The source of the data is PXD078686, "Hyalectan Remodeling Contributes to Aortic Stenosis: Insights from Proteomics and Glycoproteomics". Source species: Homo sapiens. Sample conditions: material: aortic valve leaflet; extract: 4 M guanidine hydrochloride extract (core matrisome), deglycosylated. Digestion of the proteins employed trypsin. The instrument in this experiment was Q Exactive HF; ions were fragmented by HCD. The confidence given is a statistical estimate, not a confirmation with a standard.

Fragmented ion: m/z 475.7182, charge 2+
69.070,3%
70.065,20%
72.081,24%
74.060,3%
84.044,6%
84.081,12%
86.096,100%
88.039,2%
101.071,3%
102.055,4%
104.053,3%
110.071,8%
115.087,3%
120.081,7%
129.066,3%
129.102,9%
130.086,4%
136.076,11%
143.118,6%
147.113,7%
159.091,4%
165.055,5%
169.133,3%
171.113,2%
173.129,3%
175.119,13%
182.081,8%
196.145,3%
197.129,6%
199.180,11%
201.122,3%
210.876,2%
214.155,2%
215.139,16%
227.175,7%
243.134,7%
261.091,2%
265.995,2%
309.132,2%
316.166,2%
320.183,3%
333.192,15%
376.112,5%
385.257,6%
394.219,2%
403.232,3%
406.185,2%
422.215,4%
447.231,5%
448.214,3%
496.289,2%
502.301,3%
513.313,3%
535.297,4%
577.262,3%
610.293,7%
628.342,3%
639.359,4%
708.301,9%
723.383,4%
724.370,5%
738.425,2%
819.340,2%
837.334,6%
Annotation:
86.096 → imm. L/I
215.139 → a2
333.192 → y2
84.081 → imm. K-NH3
708.301 → y5
129.102 → y1-H2O
243.134 → b2
147.113 → y1
837.334 → y6
84.044 → imm. E-H2O
159.091 → imm. W
102.055 → imm. E
130.086 → y1-NH3
448.214 → y3
577.262 → y4
104.053 → imm. M
88.039 → imm. D
316.166 → y2-NH3
261.091 → EM internal
819.340 → y6-H2O
Hits:
1. IEMEDWK: confident, 99%
PTMs: none | Formula: C42H63N9O14S | Monoisotopic mass: 949.4215 Da | Bond coverage: 6 of 6 | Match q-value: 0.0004 | Taxon: Homo sapiens